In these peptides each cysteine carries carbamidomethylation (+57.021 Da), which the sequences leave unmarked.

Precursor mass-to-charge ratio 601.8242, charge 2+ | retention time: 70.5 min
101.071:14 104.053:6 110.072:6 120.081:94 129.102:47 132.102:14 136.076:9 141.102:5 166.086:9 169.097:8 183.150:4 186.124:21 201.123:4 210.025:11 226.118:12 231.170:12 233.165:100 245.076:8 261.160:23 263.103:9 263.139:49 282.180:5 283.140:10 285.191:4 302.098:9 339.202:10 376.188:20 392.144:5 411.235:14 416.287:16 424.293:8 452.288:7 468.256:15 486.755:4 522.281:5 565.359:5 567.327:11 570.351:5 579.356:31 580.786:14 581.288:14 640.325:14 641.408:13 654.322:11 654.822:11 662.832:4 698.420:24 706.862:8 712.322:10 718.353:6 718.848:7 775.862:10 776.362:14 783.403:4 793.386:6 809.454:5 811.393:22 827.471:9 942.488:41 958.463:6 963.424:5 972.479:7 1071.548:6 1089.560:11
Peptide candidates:
1. LFDEGPQGKVL	0.99
Modified residues: none; Formula: C55H87N13O17; Theoretical neutral mass: 1201.6343 Da; Mass error: -0.4 ppm; Matched intensity: 51%; Protein: Regulating synaptic membrane exocytosis protein 3 (RIMS3, Q9UJD0); Residues: 227-237; Precursor neutral mass: 1201.634 Da
Fragment annotation: 233.165: a(2) | 120.081: F immonium | 942.488: y(9) | 698.420: y(7) | 261.160: b(2) | 186.124: int GK | 376.188: b(3) | 416.287: y(4) | 101.071: Q immonium | 411.235: int PQGK | 132.102: y(1) | 226.118: int PQ | 231.170: y(2) | 1089.560: y(10) | 283.140: int GPQ | 302.098: int DEG | 263.103: int FD | 245.076: int DE | 972.479: b(9) | 1071.548: b(10) | 392.144: int FDE | 809.454: y(8)-H2O | 285.191: int GKV

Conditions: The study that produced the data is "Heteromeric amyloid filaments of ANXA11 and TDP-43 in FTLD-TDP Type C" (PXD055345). Organism(s): Homo sapiens. Sample conditions: material: prefrontal cortex, sarkosyl-insoluble filament extract; clinical group: FTLD-TDP type C; extract: sarkosyl-insoluble, chymotrypsin digest; fraction: 3. For digestion, chymotrypsin was used. The mass spectrometer used was Q Exactive Plus, with HCD as the fragmentation method.